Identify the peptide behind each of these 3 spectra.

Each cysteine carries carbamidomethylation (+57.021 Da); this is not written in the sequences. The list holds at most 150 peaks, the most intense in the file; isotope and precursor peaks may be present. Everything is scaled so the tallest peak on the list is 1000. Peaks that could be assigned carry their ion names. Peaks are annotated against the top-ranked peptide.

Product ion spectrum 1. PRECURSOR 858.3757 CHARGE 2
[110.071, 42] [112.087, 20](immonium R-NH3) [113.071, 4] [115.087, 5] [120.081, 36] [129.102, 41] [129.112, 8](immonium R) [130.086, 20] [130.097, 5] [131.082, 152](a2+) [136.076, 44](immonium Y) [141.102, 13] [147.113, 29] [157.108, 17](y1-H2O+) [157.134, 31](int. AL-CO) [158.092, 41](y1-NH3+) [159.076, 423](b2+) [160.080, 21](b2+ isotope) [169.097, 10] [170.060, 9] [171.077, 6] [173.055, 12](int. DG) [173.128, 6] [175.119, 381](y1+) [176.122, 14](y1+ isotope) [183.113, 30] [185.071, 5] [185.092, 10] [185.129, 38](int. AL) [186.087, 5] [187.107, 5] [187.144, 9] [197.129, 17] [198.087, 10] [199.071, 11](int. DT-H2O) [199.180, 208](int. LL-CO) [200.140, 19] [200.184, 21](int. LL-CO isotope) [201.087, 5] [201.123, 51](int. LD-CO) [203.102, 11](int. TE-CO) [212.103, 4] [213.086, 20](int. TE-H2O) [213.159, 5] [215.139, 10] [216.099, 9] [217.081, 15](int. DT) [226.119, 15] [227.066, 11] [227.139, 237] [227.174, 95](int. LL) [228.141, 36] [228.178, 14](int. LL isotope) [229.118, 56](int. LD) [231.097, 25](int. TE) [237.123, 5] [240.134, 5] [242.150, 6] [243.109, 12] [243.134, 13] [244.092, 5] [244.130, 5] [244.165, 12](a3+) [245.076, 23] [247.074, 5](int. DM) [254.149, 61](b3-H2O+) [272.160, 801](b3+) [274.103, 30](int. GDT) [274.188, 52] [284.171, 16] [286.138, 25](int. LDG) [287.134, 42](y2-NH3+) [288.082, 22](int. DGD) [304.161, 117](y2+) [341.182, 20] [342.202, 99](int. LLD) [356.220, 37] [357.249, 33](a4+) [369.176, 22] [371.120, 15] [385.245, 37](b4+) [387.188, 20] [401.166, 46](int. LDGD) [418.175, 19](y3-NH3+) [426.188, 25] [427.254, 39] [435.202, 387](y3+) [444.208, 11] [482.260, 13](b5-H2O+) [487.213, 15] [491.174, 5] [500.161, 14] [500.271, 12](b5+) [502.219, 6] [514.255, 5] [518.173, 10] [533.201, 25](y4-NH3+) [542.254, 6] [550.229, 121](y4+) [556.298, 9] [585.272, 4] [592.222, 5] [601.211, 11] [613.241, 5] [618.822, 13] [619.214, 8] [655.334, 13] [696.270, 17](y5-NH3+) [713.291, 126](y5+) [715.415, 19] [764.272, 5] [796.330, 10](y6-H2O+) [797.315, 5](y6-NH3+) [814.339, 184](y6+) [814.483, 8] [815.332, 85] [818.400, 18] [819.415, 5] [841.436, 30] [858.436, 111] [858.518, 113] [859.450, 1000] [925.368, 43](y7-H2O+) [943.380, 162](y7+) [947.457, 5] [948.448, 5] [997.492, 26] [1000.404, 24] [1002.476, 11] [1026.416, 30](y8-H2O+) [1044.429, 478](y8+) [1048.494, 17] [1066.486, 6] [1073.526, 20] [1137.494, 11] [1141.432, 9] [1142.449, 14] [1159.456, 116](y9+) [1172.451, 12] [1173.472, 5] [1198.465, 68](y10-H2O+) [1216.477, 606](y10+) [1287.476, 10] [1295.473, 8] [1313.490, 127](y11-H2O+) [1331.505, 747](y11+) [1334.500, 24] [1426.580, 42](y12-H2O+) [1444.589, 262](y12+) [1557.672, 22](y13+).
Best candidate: SALLDGDTETYDMER [0.99]
Backbone bonds with an ion: 13 of 14; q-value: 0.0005

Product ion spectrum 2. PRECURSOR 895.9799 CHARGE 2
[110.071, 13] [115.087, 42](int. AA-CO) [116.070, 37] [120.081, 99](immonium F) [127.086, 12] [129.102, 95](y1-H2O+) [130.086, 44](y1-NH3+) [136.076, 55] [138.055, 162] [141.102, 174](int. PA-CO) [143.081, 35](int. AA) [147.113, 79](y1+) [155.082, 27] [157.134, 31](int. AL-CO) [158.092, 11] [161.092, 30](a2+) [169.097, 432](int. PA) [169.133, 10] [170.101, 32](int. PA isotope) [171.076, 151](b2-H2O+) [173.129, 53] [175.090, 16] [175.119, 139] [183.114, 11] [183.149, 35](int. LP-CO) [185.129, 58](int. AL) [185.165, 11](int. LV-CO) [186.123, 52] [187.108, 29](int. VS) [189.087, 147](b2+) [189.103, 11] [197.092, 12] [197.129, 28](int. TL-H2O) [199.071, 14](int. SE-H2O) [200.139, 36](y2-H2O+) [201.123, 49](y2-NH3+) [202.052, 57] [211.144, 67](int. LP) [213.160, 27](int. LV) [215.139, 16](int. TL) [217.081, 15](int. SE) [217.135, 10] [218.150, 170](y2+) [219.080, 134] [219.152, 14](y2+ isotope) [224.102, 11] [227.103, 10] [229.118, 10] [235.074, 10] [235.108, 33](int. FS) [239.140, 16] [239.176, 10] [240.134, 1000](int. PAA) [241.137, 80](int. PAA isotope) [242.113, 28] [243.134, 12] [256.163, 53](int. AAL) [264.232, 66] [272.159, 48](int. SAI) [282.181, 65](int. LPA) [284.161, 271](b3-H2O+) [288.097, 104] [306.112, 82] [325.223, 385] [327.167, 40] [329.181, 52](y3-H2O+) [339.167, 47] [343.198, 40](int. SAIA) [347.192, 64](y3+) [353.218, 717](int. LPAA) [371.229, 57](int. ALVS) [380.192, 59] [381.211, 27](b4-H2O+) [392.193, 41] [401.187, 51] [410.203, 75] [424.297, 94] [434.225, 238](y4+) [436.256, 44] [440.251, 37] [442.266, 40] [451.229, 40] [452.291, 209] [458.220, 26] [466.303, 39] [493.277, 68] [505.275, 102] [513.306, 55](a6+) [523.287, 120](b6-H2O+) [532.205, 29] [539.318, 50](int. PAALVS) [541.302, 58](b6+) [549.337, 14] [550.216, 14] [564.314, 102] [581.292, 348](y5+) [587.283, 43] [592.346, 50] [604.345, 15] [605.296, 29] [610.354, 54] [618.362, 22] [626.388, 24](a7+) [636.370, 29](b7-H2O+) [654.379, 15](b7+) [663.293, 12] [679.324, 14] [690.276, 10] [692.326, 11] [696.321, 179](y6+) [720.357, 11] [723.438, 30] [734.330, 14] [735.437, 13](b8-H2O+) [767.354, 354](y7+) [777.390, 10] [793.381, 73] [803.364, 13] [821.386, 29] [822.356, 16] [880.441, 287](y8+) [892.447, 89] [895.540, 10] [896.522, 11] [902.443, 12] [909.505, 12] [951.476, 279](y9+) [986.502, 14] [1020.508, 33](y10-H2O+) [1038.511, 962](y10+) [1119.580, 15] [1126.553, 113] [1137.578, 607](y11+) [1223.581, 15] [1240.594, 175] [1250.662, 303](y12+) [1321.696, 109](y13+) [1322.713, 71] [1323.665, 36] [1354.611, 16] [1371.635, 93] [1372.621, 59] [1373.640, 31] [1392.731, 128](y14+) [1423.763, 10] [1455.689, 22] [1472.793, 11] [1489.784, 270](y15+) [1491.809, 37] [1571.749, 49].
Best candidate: STLPAALVSAIADFSEAK [0.99]
Backbone bonds with an ion: 16 of 17; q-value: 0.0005

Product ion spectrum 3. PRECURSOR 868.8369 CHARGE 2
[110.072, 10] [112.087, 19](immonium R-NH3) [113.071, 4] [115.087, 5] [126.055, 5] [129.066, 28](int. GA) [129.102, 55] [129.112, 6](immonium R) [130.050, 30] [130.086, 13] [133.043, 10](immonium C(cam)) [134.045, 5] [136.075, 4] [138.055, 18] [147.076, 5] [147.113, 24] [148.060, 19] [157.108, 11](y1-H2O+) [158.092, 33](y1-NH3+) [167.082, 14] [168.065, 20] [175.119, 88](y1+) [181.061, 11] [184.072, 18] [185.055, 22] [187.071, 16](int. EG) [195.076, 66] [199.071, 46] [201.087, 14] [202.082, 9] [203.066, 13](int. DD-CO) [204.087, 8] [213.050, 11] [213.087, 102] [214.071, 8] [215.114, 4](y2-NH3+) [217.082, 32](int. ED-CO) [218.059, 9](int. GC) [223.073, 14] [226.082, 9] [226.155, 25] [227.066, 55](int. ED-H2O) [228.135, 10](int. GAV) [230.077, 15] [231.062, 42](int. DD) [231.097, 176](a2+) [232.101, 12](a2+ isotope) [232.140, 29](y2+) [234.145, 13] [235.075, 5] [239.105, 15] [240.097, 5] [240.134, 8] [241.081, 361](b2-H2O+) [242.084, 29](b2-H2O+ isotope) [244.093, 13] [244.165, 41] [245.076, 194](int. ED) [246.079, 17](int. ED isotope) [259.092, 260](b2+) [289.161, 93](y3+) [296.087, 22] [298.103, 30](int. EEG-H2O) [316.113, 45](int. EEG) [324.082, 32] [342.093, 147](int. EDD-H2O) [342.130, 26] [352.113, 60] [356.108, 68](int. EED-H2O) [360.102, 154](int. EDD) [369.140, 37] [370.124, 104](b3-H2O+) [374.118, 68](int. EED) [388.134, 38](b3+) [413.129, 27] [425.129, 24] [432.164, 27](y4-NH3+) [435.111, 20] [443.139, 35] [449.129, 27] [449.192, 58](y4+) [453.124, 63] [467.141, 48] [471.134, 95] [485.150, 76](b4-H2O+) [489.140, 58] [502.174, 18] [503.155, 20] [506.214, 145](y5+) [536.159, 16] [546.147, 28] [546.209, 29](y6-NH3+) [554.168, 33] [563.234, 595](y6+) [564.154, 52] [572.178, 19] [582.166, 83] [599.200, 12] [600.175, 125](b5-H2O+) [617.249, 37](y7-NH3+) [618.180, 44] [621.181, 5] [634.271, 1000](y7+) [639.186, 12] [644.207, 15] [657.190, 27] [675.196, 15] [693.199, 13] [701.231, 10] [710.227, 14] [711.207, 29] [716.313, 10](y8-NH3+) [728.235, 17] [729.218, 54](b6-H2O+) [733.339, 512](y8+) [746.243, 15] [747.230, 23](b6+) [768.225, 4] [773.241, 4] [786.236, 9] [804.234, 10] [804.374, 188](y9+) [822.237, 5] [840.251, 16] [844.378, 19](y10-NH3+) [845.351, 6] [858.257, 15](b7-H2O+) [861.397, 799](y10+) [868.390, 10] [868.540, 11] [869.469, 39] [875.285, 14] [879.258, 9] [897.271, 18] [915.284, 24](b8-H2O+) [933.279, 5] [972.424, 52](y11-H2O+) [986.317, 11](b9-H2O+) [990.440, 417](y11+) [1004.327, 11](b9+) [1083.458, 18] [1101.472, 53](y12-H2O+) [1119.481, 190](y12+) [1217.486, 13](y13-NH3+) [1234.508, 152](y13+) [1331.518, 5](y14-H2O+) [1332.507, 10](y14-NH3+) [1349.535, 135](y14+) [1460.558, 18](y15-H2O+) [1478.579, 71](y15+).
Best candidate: EEEDDEEGAVAGGCGGR [0.99]
Backbone bonds with an ion: 15 of 16; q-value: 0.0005

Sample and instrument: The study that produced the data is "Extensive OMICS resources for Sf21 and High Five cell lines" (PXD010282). The study covers Spodoptera frugiperda and Trichoplusia ni. Digestion enzyme: trypsin. Multiply charged fragments may be listed at their singly charged m/z, since the data were charge-deconvoluted.